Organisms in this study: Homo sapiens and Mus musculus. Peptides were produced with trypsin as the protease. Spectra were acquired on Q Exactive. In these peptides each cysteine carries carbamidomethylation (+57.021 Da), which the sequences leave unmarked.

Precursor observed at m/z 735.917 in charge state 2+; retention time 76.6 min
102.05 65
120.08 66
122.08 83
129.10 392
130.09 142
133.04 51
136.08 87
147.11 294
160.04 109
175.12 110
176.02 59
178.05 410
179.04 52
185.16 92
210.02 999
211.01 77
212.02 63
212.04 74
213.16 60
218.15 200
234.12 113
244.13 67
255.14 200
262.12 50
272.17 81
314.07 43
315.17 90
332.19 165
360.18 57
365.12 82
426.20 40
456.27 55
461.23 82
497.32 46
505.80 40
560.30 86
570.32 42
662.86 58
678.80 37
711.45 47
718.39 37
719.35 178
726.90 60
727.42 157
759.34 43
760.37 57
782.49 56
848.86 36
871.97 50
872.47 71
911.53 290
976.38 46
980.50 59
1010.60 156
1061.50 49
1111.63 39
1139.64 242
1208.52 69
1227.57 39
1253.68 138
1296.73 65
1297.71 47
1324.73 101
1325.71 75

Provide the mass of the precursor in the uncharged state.
1469.819 Da, obtained as 2 × (m/z − 1.00728).

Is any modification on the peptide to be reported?
No, none.

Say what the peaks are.
147.11 y1 +K | 218.15 y2 +A | 332.19 y3 +N | 461.23 y4 +E | 560.30 y5 +V | 213.16 b2 +VI | 497.32 b4 +QR | 711.45 b6 +LT | 911.53 b8 +AE | 456.27 b8²⁺ | 1010.60 b9 +V | 505.80 b9²⁺ | 1139.64 b10 +E | 570.32 b10²⁺ | 1253.68 b11 +N | 1324.73 b12 +A | 662.86 b12²⁺ | 129.10 y1-H2O | 130.09 y1-NH3 | 315.17 y3-NH3 | 185.16 a2 | 1296.73 a12 | 102.05 immonium E

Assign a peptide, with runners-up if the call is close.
{"VIQRLTAEVENAK": "high"}

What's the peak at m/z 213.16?
Ion b2 is the peak at m/z 213.16: the first 2 residues (VI), charge 1+.

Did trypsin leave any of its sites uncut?
1 (after R4).